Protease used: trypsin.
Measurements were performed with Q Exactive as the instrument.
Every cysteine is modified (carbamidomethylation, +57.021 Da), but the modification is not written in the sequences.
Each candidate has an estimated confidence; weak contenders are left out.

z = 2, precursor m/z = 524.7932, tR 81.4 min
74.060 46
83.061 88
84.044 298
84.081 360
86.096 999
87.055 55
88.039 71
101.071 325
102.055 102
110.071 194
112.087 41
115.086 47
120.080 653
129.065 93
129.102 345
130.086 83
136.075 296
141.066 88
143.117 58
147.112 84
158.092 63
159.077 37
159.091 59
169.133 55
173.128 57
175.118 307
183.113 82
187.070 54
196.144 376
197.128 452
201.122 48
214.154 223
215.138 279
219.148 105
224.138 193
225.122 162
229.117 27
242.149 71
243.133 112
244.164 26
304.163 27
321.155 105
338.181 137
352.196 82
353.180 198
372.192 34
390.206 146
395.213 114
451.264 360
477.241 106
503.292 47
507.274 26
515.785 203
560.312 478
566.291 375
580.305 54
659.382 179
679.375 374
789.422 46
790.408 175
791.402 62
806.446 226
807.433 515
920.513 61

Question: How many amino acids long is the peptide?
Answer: Residues: 10.

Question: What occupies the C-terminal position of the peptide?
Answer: Arginine (R)

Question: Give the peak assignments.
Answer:
86.096 → imm(L/I)
120.080 → imm(F)
560.312 → y(6)
451.264 → y(9)-H2O++
175.118 → y(1)
84.044 → imm(E-H2O)
215.138 → a(2)
806.446 → y(8)
515.785 → parent-H2O++
225.122 → b(2)-H2O
390.206 → b(3)
395.213 → y(8)-NH3++
243.133 → b(2)
102.055 → a(1)
141.066 → GT-H2O internal
158.092 → y(1)-NH3
503.292 → y(5)
789.422 → y(8)-NH3
74.060 → imm(T)
112.087 → imm(R-NH3)
159.077 → GT internal
372.192 → b(3)-H2O
304.163 → FVG internal

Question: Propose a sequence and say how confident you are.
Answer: EIFVGIGTGR
Confidence: highly likely
Probably mixed in: QLQLDLYR [z=2] - b(2) 242.149, y(2) 338.181, y(4) 566.291, y(5) 679.375, y(6) 807.433, y(7) 920.513